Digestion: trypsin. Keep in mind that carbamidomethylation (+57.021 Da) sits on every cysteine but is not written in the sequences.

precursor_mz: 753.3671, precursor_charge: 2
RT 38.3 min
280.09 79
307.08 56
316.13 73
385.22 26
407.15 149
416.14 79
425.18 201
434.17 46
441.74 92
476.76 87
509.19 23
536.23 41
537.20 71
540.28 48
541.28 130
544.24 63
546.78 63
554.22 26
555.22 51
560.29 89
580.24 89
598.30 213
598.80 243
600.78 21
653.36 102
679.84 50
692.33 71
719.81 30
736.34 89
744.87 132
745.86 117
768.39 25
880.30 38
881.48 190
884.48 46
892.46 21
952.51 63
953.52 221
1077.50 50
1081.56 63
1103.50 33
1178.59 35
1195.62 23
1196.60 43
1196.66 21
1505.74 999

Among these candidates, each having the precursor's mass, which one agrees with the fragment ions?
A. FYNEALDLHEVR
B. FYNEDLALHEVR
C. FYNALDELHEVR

Answer: A
Tally of matched b and y ions: 14 for A, 12 for B and 9 for C.

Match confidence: 0.99
Ions assigned:
598.80	y10^2 M+1
598.30	y10^2
425.18	b3
881.48	y7
407.15	internal YNE
744.87	p-NH3^2
541.28	y9^2
653.36	y5
476.76	y8^2
537.20	b4-NH3
952.51	y8
1081.56	y9
679.84	y11^2
540.28	y4
1178.59	y10-NH3
1103.50	b9
385.22	y3-H2O
554.22	b4
768.39	y6
1195.62	y10